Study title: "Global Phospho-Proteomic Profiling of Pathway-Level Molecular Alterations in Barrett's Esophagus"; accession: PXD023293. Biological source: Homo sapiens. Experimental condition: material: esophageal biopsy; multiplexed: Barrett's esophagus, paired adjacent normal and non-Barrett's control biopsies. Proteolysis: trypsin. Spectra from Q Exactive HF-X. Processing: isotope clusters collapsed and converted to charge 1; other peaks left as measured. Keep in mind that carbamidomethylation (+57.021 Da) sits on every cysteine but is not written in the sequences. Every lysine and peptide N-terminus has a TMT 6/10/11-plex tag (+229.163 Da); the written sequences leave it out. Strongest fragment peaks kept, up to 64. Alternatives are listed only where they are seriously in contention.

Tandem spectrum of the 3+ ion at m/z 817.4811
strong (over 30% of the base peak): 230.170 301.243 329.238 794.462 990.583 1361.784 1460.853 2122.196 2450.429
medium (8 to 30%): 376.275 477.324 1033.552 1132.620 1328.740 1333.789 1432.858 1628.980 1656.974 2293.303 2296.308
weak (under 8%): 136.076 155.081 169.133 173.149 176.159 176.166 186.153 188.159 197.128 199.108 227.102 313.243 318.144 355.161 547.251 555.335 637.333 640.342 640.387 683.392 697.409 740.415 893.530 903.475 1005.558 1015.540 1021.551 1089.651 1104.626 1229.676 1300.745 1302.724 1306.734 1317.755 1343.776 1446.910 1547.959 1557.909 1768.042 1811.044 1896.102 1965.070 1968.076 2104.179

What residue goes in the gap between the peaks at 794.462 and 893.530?
A gap of 99.068 fits valine (V), residue mass 99.068.

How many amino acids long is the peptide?
16 amino acid residues.

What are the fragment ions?
376.275: y1 +K | 477.324: y2 +T | 640.387: y3 +Y | 697.409: y4 +G | 794.462: y5 +P | 893.530: y6 +V | 990.583: y7 +P | 1089.651: y8 +V | 1446.910: y9 +K | 1547.959: y10 +T | 1768.042: y12 +GY | 1896.102: y13 +Q | 2122.196: y15 +PE | 329.238: b1 +V | 555.335: b3 +PE | 683.392: b4 +Q | 740.415: b5 +G | 903.475: b6 +Y | 1361.784: b8 +TK | 1460.853: b9 +V | 1557.909: b10 +P | 1656.974: b11 +V | 1811.044: b13 +PG | 2104.179: y15-H2O | 1343.776: b8-H2O | 301.243: a1 | 1333.789: a8 | 1432.858: a9 | 1628.980: a11 | 2450.429: parent | 155.081: int PG | 169.133: int VP-CO | 197.128: int VP | 199.108: int PE-CO | 227.102: int PE | 318.144: int PGY | 355.161: int PEQ | 136.076: immonium Y | 230.170: tag ion

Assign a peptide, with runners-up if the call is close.
VPEQGYTKVPVPGYTK
Conf.: 99%

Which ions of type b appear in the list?
b1, b3, b4, b5, b6, b8, b9, b10, b11 and b13.

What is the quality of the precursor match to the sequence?
The m/z should be 817.4803 in theory, so the error is +1.0 ppm.

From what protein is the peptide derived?
Small proline-rich protein 3 (SPRR3, Q9UBC9), residues 133 to 148.